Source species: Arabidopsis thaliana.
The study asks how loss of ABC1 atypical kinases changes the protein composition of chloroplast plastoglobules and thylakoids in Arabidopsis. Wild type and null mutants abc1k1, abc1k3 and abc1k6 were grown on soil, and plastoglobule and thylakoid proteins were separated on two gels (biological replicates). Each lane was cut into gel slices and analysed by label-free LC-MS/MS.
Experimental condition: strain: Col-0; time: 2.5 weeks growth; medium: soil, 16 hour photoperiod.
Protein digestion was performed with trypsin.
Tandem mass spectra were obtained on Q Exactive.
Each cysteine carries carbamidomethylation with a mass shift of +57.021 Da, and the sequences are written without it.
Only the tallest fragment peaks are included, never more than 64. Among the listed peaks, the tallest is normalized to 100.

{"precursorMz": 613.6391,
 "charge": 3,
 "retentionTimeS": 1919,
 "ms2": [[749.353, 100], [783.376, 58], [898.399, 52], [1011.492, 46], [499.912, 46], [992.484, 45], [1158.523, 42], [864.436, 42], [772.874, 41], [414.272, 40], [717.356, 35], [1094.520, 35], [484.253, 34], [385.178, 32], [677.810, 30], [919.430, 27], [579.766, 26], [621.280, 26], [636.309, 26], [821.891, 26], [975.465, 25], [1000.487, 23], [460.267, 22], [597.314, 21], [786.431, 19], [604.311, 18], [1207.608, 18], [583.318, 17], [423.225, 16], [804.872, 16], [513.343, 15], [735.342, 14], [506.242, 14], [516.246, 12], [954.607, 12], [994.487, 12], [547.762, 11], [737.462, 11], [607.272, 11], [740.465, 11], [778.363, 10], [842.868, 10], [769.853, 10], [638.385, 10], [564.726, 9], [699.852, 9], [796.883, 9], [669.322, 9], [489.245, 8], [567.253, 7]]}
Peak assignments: 506.242 y9²⁺; 547.762 y10-CH4SO²⁺; 579.766 y10²⁺; 597.314 y5; 604.311 y11-CH4SO²⁺; 636.309 y11²⁺; 717.356 y13-CH4SO²⁺; 749.353 y13²⁺; 783.376 y7; 804.872 y14-H2O²⁺; 898.399 y8; 1011.492 y9; 1094.520 y10-CH4SO; 1158.523 y10; 1207.608 y11-CH4SO
Rank 1: IVEPEIM[Oxidation]LDGEHGIDR
Reliability: 0.90
Formula: C78H127N21O28S | Mass error: +4.1 ppm | Share of listed intensity explained: 42% | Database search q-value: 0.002 | Neutral mass: 1837.895 Da | Termini: one end was not made by the enzyme | Order taken from the database: I1-E3, P4-E5, G10-E11, H12-R16